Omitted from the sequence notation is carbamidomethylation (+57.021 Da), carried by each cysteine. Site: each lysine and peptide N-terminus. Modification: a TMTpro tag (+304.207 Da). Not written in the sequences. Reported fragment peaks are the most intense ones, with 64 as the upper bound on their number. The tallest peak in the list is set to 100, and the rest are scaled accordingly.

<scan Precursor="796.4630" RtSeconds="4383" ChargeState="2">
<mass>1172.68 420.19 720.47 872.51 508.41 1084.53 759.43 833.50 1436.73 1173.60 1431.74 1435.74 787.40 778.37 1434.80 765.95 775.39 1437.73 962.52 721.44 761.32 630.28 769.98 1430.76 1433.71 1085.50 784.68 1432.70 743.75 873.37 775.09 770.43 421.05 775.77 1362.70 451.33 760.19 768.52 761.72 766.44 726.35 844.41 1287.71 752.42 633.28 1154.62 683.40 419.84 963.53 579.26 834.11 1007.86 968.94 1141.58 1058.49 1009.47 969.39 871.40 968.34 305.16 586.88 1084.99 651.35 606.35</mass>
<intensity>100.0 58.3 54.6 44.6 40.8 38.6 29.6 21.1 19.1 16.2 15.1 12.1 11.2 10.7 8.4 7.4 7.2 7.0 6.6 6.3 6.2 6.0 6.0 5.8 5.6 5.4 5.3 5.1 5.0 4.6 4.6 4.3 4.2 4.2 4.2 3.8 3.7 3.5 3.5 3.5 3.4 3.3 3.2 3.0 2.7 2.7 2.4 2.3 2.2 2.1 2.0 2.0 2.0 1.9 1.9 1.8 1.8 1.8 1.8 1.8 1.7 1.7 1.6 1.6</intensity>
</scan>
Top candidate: DPLELPDGK
Posterior probability: 99%
Also possible: none
Theoretical neutral mass: 1590.9114 Da | Precursor mass error: +0.0 ppm | Share of listed intensity explained: 69% | From protein: fumarylacetoacetase (KY5_4722c, A0A291QD69) | Protein positions: 384-392 | Species: Streptomyces formicae | Residues the ladder does not order: P2-L3, P6-D7
Ions assigned: 420.19 -> b1; 421.05 -> b1 13C; 451.33 -> y1; 508.41 -> y2; 606.35 -> y3-NH3; 630.28 -> b3; 720.47 -> y4; 721.44 -> y4 13C; 759.43 -> b4; 787.40 -> parent-H2O++; 833.50 -> y5; 872.51 -> b5; 873.37 -> b5 13C; 962.52 -> y6; 963.53 -> y6 13C; 1084.53 -> b7; 1141.58 -> b8; 1154.62 -> y8-H2O; 1172.68 -> y8; 1173.60 -> y8 13C

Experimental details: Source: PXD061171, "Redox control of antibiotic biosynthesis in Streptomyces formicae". The sample derives from Streptomyces formicae. Sample details: material: whole-cell biomass; medium: SFM agar; time: 5 days growth. Enzymatic digestion was performed using trypsin. Peptides were fragmented with CID and the spectra were recorded on Orbitrap Eclipse. Fragment masses are of low resolution, good to about 0.5 m/z.